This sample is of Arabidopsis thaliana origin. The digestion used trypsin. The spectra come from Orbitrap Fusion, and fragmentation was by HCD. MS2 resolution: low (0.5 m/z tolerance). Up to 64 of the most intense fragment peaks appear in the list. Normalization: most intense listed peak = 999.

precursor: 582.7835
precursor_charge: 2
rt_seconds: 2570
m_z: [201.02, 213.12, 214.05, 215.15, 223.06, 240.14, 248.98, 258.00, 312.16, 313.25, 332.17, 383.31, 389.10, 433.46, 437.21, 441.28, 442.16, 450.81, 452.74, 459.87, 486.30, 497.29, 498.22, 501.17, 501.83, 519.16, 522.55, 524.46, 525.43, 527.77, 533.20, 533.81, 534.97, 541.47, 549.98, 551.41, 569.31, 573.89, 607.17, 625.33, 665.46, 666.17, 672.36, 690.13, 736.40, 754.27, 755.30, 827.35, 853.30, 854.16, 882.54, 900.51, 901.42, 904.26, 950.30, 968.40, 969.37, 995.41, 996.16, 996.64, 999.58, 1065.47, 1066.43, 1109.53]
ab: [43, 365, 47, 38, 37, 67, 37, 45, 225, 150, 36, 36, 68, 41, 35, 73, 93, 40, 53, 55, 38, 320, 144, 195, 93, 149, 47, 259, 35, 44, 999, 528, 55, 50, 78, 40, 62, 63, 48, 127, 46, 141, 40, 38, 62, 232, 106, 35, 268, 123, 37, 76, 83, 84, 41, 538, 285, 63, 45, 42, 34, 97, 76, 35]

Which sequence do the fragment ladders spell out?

The 2+ precursor ion, m/z 582.7835, has neutral mass 1163.552 Da.

y series, read from the C-terminus, starting from water plus a proton (19.018):
y? 497.29: +478.27 = a gap, not read here
y? 625.33: +128.04 = K/Q
y? 754.27: +128.94 = E
y? 853.30: +99.03 = V
y? 968.40: +115.10 = D
y? 1065.47: +97.07 = P
The last y ion falls 99.09 short of MH+, which corresponds to V

Reading from the N-terminal end, the b series starts at a proton (1.007):
b? 312.16: +311.15 = a gap, not read here
b? 999.58: +687.42 = a gap, not read here
From: last b ion; to: whole peptide (MH+ - H2O); difference: 146.97 = maybe F, or M(+15.99)

Joining the ladders at b 999.58 and y 497.29: 331.30 = a gap, not read here

What the steps support is VPDVE(K/Q)<331.30><146.97>; they leave the rest open.

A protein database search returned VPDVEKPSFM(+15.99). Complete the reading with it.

PSF weighs 331.153, for the gap of 331.30.
M(+15.99) weighs 147.035, for the gap of 146.97.
Its calculated mass is 1163.553 Da, and the precursor gives 1163.552.

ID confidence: very strong
Peak identities: 312.16 b3, 497.29 y4, 498.22 y4 isotope, 524.46 y9-H2O^2+, 533.20 y9^2+, 573.89 precursor-H2O^2+, 625.33 y5, 736.40 y6-H2O, 754.27 y6, 755.30 y6 isotope, 853.30 y7, 854.16 y7 isotope, 968.40 y8, 969.37 y8 isotope, 999.58 b9, 1065.47 y9, 1066.43 y9 isotope